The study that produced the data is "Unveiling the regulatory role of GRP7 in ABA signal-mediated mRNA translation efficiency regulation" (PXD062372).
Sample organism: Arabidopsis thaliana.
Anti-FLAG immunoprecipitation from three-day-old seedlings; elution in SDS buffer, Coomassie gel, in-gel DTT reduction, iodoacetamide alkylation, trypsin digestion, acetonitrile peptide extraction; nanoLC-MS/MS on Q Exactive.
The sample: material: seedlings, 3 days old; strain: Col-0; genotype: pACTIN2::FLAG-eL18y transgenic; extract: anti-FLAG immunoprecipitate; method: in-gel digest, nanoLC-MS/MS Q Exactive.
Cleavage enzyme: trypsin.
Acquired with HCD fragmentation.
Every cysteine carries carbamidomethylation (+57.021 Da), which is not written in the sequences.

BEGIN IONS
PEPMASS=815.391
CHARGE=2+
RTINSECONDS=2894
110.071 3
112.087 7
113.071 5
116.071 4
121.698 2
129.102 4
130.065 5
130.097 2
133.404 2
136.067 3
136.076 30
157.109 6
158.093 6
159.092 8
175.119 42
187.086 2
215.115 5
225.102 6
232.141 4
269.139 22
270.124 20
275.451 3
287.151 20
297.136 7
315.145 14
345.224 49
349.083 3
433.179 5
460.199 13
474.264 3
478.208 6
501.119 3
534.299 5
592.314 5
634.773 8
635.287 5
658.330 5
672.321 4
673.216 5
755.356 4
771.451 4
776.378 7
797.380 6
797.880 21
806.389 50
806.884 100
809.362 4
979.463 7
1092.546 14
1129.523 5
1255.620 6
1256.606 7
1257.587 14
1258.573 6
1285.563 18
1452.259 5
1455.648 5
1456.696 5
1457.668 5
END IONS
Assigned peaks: -
Assignment: unassigned
Measured neutral mass: 1628.767 Da